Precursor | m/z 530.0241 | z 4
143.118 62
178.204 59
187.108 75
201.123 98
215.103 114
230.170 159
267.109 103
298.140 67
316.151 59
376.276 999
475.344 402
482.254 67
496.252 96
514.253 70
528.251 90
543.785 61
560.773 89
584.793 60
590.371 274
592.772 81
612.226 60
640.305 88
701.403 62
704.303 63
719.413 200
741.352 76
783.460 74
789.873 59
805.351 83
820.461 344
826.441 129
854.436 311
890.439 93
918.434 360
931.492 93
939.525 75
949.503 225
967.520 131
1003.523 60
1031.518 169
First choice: LGLM[+15.9949]RDDTLHETEDVK[+229.1629] (prob. 0.99)
Chemical formula: C86[13C]4H150N23[15N]O32S
Intensity explained: 76%
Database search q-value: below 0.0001
Source protein: Cytochrome b-c1 complex subunit 7 (Uqcrb, Q9D855)
Protein positions: 30-45
Taxon: Mus musculus
Neutral mass: 2116.067 Da
Order not shown by the fragments: L1-T8
Labelled peaks: 376.276 (y1), 475.344 (y2), 590.371 (y3), 719.413 (y4), 820.461 (y5), 949.503 (y6), 543.785 (y7^2), 918.434 (b8), 1031.518 (b9), 584.793 (b10^2), 701.403 (y4-18), 931.492 (y6-18), 854.436 (b8-64), 967.520 (b9-64), 640.305 (b11-18^2), 143.118 (a2), 890.439 (a8), 1003.523 (a9), 187.108 (internal-DV-28), 215.103 (internal-DV), 267.109 (internal-HE), 230.170 (cleaved tag)

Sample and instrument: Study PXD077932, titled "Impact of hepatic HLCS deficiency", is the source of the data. organism=Mus musculus. Conditions of this sample: run type: fraction series; material: liver; genotype: Hlcs floxed; time: 24 h fasted; tmt mix: eGFP-injected control and iCre-injected Hlcs liver knockout; fraction: 12. Proteolysis was carried out with trypsin. Setup: Orbitrap Fusion Lumos, HCD.